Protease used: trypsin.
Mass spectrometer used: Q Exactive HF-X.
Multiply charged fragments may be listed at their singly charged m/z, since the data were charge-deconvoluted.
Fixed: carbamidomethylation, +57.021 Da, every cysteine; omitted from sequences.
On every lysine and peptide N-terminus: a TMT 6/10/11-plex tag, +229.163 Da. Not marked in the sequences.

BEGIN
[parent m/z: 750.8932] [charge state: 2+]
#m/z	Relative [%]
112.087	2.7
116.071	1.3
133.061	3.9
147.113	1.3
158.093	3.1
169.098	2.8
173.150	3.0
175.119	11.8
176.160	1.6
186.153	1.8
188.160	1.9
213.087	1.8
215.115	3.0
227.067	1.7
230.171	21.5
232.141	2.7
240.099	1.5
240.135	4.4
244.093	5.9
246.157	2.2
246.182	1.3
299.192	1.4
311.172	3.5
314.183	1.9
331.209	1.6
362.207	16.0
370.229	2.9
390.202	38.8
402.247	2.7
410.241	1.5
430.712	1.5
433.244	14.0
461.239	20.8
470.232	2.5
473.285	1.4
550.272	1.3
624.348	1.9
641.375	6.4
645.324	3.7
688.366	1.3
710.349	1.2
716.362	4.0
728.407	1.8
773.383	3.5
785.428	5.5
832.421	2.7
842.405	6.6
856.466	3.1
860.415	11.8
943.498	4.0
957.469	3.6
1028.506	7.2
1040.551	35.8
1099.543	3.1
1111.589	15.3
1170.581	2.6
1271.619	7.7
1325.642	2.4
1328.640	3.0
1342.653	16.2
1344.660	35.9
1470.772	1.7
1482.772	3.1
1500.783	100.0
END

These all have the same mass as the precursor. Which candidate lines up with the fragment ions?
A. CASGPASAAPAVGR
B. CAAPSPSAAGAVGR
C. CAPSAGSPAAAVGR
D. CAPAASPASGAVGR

Option C, CAPSAGSPAAAVGR. Count the b and y ions that match: 14 for A, 13 for B, 22 for C and 11 for D.

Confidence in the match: 99%
Peak assignments: immonium R-NH3 = 112.087 | y1-NH3 = 158.093 | internal AP = 169.098 | y1 = 175.119 | y2-NH3 = 215.115 | tag ion = 230.171 | y2 = 232.141 | internal PAA = 240.135 | internal PAAA = 311.172 | y3-NH3 = 314.183 | y3 = 331.209 | a1 = 362.207 | b1 = 390.202 | y4 = 402.247 | internal PAAAV = 410.241 | a2 = 433.244 | b2 = 461.239 | y5 = 473.285 | y7-NH3 = 624.348 | y7 = 641.375 | b4 = 645.324 | a5 = 688.366 | b5 = 716.362 | y8 = 728.407 | b6 = 773.383 | y9 = 785.428 | a7 = 832.421 | b7-H2O = 842.405 | y10 = 856.466 | b7 = 860.415 | y11 = 943.498 | b8 = 957.469 | b9 = 1028.506 | y12 = 1040.551 | b10 = 1099.543 | y13 = 1111.589 | b11 = 1170.581 | parent = 1500.783